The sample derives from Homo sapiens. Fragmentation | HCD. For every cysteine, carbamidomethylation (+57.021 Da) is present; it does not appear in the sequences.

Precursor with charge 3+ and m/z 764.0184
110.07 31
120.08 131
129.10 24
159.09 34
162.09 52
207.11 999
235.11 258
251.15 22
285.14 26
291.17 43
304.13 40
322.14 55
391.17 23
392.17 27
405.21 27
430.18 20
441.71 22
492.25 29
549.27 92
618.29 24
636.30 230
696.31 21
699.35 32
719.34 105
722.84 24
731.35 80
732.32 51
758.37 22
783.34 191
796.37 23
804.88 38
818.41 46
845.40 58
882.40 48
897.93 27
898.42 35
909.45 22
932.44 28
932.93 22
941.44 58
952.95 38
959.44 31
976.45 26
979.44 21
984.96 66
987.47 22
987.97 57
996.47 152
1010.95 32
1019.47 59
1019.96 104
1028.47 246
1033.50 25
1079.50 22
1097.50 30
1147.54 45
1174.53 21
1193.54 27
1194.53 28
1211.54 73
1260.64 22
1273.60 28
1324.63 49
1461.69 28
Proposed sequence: SFSSSWFHLNTNVM[+15.9949]SGSNGSK [confident, 99%]
Formula: C98H144N28O34S
Calculated monoisotopic mass: 2289.0120 Da
Error: +9.3 ppm
Explained intensity: 88%
Backbone bonds with an ion: 16 of 20
From protein: ADP-ribose pyrophosphatase, mitochondrial (NUDT9, Q9BW91)
Location: 38-58
Measured neutral mass: 2289.033 Da
Order taken from the database: S1-F2, T11-N12, G19-K21
Annotated peaks: 291.17 = y3; 405.21 = y4; 492.25 = y5; 549.27 = y6; 636.30 = y7; 783.34 = y8; 392.17 = y8++; 882.40 = y9; 441.71 = y9++; 1097.50 = y11; 1211.54 = y12; 1324.63 = y13; 1461.69 = y14; 731.35 = y14++; 804.88 = y15++; 897.93 = y16++; 941.44 = y17++; 984.96 = y18++; 1028.47 = y19++; 235.11 = b2; 322.14 = b3; 1079.50 = b9; 1193.54 = b10; 129.10 = y1-H2O; 618.29 = y7-H2O; 719.34 = y8-CH4SO; 818.41 = y9-CH4SO; 1033.50 = y11-CH4SO; 1147.54 = y12-CH4SO; 699.35 = y14-CH4SO++; 722.84 = y14-NH3++; 796.37 = y15-NH3++; 932.44 = y17-H2O++; 932.93 = y17-NH3++; 952.95 = y18-CH4SO++; 976.45 = y18-NH3++; 996.47 = y19-CH4SO++; 1019.47 = y19-H2O++; 1019.96 = y19-NH3++; 304.13 = b3-H2O; 391.17 = b4-H2O; 696.31 = b12-NH3++; 207.11 = a2; 251.15 = int HL; 285.14 = int FH; 110.07 = imm. H; 120.08 = imm. F; 159.09 = imm. W